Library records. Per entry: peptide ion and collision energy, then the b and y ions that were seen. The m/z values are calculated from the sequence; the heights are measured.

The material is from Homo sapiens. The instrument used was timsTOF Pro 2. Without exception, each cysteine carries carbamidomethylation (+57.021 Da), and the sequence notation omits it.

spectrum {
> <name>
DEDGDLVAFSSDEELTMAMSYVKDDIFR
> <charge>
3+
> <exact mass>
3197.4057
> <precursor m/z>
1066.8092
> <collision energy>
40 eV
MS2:
245.077,319 b2;
360.104,224 b3;
417.125,449 b4;
528.280,413 y8++;
532.152,999 b5;
637.316,224 y10++;
645.236,999 b6;
672.834,87 y11++;
744.305,833 b7;
793.420,282 y6;
815.342,463 b8;
909.942,652 y15++;
962.410,217 b9;
1031.977,181 y17++;
1049.442,572 b10;
1055.552,500 y8;
1075.493,195 y18++;
1119.009,290 y19++;
1142.584,174 y9;
1192.543,376 y20++;
1228.061,876 y21++;
1277.596,449 y22++;
1334.138,87 y23++;
1391.651,181 y24++;
1477.675,159 y26++
}

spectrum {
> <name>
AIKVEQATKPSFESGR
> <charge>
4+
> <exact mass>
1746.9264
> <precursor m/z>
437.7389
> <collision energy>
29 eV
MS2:
319.172,999 y3;
412.292,430 b4;
448.215,983 y4;
454.235,907 y8++;
595.283,768 y5;
604.307,615 y11++;
682.315,768 y6;
779.368,768 y7;
1079.548,384 y10
}

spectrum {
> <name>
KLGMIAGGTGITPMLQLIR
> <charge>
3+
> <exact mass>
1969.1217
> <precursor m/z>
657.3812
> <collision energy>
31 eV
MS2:
401.287,546 y3;
435.765,755 y7++;
443.744,116 b10++;
486.289,593 y8++;
529.346,116 y4;
543.332,500 b5;
550.810,581 b12++;
599.337,488 b13++;
642.430,883 y5;
671.391,511 b7;
714.406,871 y14++;
773.470,360 y6;
829.460,383 b9;
870.523,999 y7;
886.482,616 b10;
971.571,418 y8;
999.566,128 b11;
1100.613,534 b12
}

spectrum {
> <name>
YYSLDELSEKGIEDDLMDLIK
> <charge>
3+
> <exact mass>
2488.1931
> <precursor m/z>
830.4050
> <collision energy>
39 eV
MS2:
327.134,493 b2;
373.281,835 y3;
414.166,137 b3;
424.233,315 y7++;
488.308,438 y4;
527.250,671 b4;
619.348,301 y5;
642.277,917 b5;
643.301,383 b11++;
695.368,534 y12++;
732.432,150 y6;
764.364,397 b13++;
821.878,780 b14++;
859.948,671 y15++;
924.469,178 y16++;
962.486,137 y8;
971.436,739 b8;
981.982,903 y17++;
1082.041,739 y19++;
1091.529,150 y9;
1163.572,999 y20++;
1204.613,739 y10;
1261.634,342 y11;
1389.729,848 y12
}

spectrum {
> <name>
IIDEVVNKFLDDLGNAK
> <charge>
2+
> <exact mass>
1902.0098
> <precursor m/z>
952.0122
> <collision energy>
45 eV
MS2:
332.193,444 y3;
342.202,434 b3;
389.214,555 y4;
471.245,999 b4;
502.298,262 y5;
570.313,434 b5;
617.325,555 y6;
669.382,121 b6;
732.352,303 y7;
783.425,111 b7;
911.520,222 b8;
992.505,111 y9;
1058.588,414 b9;
1120.600,232 y10;
1234.643,252 y11;
1286.699,222 b11;
1333.711,282 y12
}

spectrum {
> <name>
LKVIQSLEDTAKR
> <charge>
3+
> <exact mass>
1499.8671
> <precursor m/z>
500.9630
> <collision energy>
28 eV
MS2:
303.214,400 y2;
341.255,129 b3;
374.251,129 y3;
416.730,317 y7++;
454.339,494 b4;
475.299,540 y4;
524.275,881 y9++;
580.817,423 y10++;
590.326,423 y5;
630.351,447 y11++;
669.429,540 b6;
694.399,999 y12++;
719.368,341 y6;
832.452,270 y7;
919.484,964 y8;
1047.543,118 y9;
1160.627,129 y10
}

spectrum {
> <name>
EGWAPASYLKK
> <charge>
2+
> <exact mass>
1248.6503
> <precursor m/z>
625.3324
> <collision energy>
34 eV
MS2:
275.208,360 y2;
373.151,391 b3;
388.292,598 y3;
444.188,463 b4;
551.355,103 y4;
638.387,237 y5;
806.477,587 y7;
877.514,433 y8;
1063.594,103 y9;
1103.552,999 b10
}

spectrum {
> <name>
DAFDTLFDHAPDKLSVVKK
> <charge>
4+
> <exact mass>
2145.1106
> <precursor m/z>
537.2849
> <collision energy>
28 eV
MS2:
275.208,553 y2;
401.281,322 y7++;
473.345,215 y4;
507.321,380 y9++;
542.840,999 y10++;
560.377,545 y5;
611.369,264 y11++;
668.883,677 y12++;
673.461,198 y6;
742.417,305 y13++;
798.959,83 y14++;
801.556,215 y7;
1013.635,83 y9;
1084.672,165 y10
}

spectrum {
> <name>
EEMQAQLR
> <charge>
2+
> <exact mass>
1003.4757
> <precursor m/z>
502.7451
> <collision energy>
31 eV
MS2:
259.092,318 b2;
288.203,341 y2;
416.262,170 y3;
487.299,999 y4;
615.357,565 y5;
746.398,449 y6
}

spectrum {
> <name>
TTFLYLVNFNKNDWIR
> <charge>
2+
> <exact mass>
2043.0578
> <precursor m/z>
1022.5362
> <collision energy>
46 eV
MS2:
350.171,707 b3;
463.255,569 b4;
474.282,999 y3;
626.318,200 b5;
739.403,169 b6;
945.490,369 y7;
1092.558,307 y8;
1099.582,323 b9;
1206.601,415 y9;
1305.670,323 y10;
1418.754,169 y11;
1581.817,184 y12
}